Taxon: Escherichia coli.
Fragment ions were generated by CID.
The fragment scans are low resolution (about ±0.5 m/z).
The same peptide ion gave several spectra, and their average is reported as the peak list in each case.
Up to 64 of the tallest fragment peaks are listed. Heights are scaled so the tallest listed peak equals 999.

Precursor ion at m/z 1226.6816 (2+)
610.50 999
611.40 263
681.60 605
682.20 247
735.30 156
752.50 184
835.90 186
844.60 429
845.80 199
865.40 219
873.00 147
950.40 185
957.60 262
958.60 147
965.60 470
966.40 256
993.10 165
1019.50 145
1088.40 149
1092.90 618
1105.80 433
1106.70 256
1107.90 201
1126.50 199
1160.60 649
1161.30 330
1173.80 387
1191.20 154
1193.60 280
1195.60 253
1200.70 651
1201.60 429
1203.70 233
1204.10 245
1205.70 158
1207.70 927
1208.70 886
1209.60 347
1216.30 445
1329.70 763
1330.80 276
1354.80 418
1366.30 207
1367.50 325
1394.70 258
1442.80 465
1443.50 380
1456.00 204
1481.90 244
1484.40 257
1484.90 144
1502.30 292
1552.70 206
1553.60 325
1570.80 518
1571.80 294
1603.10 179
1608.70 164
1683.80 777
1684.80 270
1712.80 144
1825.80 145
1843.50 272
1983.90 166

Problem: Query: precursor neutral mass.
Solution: 2451.349 Da, calculated as (m/z − 1.00728) × 2.

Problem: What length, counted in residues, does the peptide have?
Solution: It contains 21 residues.

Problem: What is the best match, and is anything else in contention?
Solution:
* LQINSNVLQIENELYAPIRPK	99%

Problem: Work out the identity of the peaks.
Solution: y5 610.50 | y6 681.60 | y7 844.60 | y8 957.60 | y10 1200.70 | y11 1329.70 | y12 1442.80 | y13 1570.80 | y14 1683.80 | y17 1983.90 | b14 1608.70 | b7-NH3 752.50 | b8-NH3 865.40 | b16-NH3 1825.80 | y5 isotope 611.40 | y8 isotope 958.60 | y10 isotope 1201.60 | y11 isotope 1330.80 | y13 isotope 1571.80 | y14 isotope 1684.80

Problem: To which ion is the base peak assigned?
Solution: What appears at m/z 610.50 is y5, namely the last 5 residues (PIRPK), charge 1+.

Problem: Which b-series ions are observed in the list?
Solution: b14.